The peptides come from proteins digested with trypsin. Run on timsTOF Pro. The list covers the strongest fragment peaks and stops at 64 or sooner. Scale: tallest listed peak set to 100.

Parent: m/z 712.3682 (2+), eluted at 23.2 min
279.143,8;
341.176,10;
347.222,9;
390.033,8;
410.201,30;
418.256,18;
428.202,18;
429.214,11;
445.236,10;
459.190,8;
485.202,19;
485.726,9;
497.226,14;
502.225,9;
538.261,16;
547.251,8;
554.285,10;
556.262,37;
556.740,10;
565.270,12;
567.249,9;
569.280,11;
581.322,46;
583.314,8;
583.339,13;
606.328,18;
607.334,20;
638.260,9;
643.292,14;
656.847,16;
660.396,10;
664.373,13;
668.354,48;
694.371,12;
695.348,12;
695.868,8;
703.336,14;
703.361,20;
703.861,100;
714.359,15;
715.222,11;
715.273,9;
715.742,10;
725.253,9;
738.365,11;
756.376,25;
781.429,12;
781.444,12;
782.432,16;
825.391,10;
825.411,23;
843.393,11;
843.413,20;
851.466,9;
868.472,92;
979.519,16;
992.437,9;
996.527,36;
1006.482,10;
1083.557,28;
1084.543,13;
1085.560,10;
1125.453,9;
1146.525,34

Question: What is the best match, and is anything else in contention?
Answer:
1. [Glu->pyro-Glu]-ETKSQSLSYASLK (0.90)

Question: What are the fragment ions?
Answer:
347.222 y3
418.256 y4
581.322 y5
668.354 y6
781.444 y7
868.472 y8
996.527 y9
1083.557 y10
606.328 y11^2+
656.847 y12^2+
341.176 b3
428.202 b4
556.262 b5
643.292 b6
756.376 b7
843.413 b8
1006.482 b9
851.466 y8-NH3
979.519 y9-NH3
410.201 b4-H2O
538.261 b5-H2O
738.365 b7-H2O
825.411 b8-H2O
1146.525 b11-H2O
703.361 precursor-H2O^2+
703.861 precursor-NH3^2+
445.236 int(TKSQ)

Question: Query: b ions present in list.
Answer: b3, b4, b5, b6, b7, b8 and b9.

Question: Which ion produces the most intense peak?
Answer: It is precursor-NH3^2+ at m/z 703.861: the whole peptide after loss of ammonia.